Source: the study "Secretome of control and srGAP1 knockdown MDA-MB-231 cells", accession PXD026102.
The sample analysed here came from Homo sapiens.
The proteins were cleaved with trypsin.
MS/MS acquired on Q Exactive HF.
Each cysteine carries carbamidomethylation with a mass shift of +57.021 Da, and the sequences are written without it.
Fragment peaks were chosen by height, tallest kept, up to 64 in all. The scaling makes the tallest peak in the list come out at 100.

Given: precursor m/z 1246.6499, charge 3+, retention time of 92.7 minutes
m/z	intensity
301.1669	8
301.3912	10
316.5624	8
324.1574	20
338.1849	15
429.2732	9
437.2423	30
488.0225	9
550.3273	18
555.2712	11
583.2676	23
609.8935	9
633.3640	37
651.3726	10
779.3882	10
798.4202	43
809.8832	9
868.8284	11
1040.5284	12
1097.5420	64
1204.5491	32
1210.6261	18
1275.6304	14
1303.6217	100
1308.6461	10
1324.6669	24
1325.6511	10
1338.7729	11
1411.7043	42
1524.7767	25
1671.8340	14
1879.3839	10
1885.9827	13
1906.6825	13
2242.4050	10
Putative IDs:
#1 VSVHCPVFDYVPPELITLFISNIGGNAPSYIYR - 0.90
Modifications: only the fixed ones
Formula: C175H261N41O48S
Theoretical neutral mass: 3736.8963 Da
Error: +8.4 ppm
Share of listed intensity explained: 76%
Cleavages seen: 14 of 32
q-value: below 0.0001
Precursor neutral mass: 3736.928 Da
Stretches of unproven order: V1-C5, P6-V7, F8-Y10, P12-I16, T17-L18, G25-A27, P28-I31, Y32-R33
Fragment ions: 338.1849 y2, 798.4202 y6, 1040.5284 y9, 1097.5420 y10, 1210.6261 y11, 1324.6669 y12, 1411.7043 y13, 1524.7767 y14, 1671.8340 y15, 1885.9827 y17, 583.2676 b5, 779.3882 b7, 1204.5491 b10, 1303.6217 b11, 555.2712 a5, 1275.6304 a11, 324.1574 int PPE, 437.2423 int PPEL, 550.3273 int PPELI, 651.3726 int PPELIT